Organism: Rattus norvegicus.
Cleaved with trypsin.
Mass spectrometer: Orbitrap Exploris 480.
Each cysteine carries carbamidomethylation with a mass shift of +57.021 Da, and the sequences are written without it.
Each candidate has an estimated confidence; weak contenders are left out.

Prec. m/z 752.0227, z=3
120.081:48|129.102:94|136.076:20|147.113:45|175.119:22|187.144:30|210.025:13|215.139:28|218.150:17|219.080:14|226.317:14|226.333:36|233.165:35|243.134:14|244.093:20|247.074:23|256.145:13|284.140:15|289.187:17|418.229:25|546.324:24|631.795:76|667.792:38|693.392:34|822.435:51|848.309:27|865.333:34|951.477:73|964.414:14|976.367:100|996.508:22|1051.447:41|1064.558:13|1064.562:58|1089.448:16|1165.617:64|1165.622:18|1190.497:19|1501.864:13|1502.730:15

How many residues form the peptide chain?
Residue count: 19.

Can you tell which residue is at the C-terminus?
It is lysine (K).

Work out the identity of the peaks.
147.113: y1+
218.150: y2+
289.187: y3+
418.229: y4+
546.324: y5+
693.392: y6+
822.435: y7+
951.477: y8+
1064.562: y9+
1165.617: y10+
247.074: b2+
848.309: b7+
976.367: b8+
1089.448: b9+
1190.497: b10+
129.102: y1-H2O+
219.080: a2+
187.144: IT-CO internal
215.139: IT internal
243.134: LE internal
244.093: DQ internal
120.081: F immonium

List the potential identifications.
MDQDKDDQITLEEFKEAAK
Reliability: 0.99
Runners-up: none in contention